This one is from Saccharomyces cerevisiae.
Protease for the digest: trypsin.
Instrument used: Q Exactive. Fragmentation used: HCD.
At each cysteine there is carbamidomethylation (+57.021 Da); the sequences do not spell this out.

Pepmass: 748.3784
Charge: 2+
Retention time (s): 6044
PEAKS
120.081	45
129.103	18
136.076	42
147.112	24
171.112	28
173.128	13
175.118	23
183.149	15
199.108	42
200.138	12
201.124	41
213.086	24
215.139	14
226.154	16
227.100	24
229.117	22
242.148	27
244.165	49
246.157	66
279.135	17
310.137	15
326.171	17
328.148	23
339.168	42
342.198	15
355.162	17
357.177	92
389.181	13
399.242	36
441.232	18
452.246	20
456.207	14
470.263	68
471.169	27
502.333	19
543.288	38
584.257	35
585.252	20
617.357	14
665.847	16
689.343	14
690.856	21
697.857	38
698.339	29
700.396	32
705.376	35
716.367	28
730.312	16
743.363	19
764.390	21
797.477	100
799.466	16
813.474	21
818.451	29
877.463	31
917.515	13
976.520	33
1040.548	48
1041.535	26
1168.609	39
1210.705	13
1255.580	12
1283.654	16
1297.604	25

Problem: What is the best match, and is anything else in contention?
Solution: {"TPEQYIM[+15.9949]DTLLR": "almost certain, 99%"}

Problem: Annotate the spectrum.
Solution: {"Y immonium": 136.08, "a2": 171.11, "y1": 175.12, "b2": 199.11, "b3-H2O": 310.14, "b3": 328.15, "internal PEQ": 355.16, "b4": 456.21, "y4": 502.33, "y5": 617.36, "y11-CH4SO++": 665.85, "y11-NH3++": 689.34, "y11++": 697.86, "y6-CH4SO": 700.40, "y6": 764.39, "y7-CH4SO": 813.47, "y8": 1040.55, "y9": 1168.61}

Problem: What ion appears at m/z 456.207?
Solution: m/z 456.207: b4, the first 4 residues (TPEQ), charge 1+.

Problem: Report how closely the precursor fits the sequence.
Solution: Error in ppm: +2.3 (calculated m/z 748.3767).

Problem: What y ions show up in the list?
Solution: y1, y4, y5, y6, y8, y9 and y11.

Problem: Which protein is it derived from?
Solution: U3 small nucleolar RNA-associated protein 12 (DIP2, Q12220), residues 800 to 811.